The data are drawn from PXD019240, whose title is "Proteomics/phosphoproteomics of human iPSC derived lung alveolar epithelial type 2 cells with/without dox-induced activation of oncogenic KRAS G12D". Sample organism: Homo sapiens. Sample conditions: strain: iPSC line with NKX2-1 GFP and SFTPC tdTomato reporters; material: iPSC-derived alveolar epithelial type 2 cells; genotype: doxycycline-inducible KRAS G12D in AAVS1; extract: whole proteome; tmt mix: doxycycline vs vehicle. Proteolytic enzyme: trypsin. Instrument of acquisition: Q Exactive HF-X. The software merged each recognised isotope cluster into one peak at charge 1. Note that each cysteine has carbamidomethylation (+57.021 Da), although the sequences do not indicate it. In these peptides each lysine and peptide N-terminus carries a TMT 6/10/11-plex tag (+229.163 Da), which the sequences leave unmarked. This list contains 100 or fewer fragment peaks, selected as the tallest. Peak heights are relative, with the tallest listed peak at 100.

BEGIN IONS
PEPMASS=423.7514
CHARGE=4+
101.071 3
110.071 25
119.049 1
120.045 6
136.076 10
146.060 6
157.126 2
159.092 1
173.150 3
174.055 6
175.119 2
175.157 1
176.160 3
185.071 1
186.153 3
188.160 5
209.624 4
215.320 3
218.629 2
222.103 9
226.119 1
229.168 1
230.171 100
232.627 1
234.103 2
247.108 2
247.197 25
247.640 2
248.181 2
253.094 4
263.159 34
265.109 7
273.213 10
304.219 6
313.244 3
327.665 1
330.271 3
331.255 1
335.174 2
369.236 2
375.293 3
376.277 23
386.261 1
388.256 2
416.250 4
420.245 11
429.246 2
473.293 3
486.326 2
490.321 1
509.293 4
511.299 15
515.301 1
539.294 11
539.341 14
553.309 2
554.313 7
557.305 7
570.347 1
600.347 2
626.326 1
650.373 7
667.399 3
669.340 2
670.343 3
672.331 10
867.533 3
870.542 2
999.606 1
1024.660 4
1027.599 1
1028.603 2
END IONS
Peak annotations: tag ion (230.171), immonium H (110.071), y1 (376.277), y2 (539.341), immonium Y (136.076), y3-NH3 (650.373), y4 (1024.660), b1 (416.250), immonium Q (101.071), y3 (667.399), b2 (553.309), a1 (388.256), y5++ (570.347), immonium W (159.092)
Best hit: WHDKQYK, probability 99%
Calculated monoisotopic mass: 1690.9764 Da; Error: +0.1 ppm; Explained intensity: 43%; Bond coverage: 6 of 6; Protein match: Small ribosomal subunit protein uS12 (RPS23, P62266); Residues: 22-28; Protein's organism: Homo sapiens; Residues whose order the peaks leave open: none